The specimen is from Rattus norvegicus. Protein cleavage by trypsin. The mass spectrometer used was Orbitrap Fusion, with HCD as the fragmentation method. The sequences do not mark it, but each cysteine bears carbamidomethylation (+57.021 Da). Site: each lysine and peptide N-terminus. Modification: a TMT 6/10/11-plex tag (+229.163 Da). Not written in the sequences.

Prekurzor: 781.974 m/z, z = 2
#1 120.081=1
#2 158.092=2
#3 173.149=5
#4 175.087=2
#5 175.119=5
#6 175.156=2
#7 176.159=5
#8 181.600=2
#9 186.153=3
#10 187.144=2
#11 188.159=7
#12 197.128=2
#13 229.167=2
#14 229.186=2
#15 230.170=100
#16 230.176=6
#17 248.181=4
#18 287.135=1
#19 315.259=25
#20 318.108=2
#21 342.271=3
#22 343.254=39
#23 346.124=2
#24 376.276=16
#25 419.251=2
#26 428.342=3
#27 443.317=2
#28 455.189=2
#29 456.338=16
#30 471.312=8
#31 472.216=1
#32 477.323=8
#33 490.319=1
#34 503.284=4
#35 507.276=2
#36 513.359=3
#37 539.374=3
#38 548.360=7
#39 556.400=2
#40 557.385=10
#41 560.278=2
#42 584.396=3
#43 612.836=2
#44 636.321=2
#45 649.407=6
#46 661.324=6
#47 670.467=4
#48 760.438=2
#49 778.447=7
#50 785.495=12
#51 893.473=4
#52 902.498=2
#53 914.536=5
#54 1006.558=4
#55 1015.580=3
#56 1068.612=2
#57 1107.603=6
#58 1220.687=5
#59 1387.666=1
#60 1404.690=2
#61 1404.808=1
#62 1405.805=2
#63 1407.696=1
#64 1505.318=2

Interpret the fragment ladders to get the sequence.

The precursor appears at m/z 781.974 with charge 2+; its neutral mass is 1561.933 Da.

y series (read from the C-terminus; start 19.018, water plus a proton):
y1 376.276: +357.258 = K(+229.16)
y2 477.323: +101.047 = T
y3 548.360: +71.037 = A
y4 649.407: +101.047 = T
y5 778.447: +129.040 = E
y6 893.473: +115.026 = D
y7 1006.558: +113.085 = L/I
y8 1107.603: +101.045 = T
y9 1220.687: +113.084 = L/I
Whole peptide (MH+) minus the last y ion: 342.25 = L/I with the terminal +229.16

b series from the N-terminal end, starting value H+ (1.007):
b1 343.254: +342.247 = L/I with the terminal +229.16
b2 456.338: +113.084 = L/I
b3 557.385: +101.047 = T
b4 670.467: +113.082 = L/I
b5 785.495: +115.028 = D
b6 914.536: +129.041 = E
b7 1015.580: +101.044 = T
Delta mass, final b ion to full peptide (MH+ minus water): 529.35 = unidentified residues

Peptide: IITLDETATK | calculated mass: 1561.933 Da. The mass differences alone cannot distinguish L from I.

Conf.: 99%
Fragment ions: 230.170 -> intact tag, 315.259 -> a1+, 343.254 -> b1+, 346.124 -> int(DET), 376.276 -> y1+, 428.342 -> a2+, 456.338 -> b2+, 477.323 -> y2+, 539.374 -> b3-H2O+, 548.360 -> y3+, 557.385 -> b3+, 649.407 -> y4+, 670.467 -> b4+, 760.438 -> y5-H2O+, 778.447 -> y5+, 785.495 -> b5+, 893.473 -> y6+, 914.536 -> b6+, 1006.558 -> y7+, 1015.580 -> b7+, 1068.612 -> b8-H2O+, 1107.603 -> y8+, 1220.687 -> y9+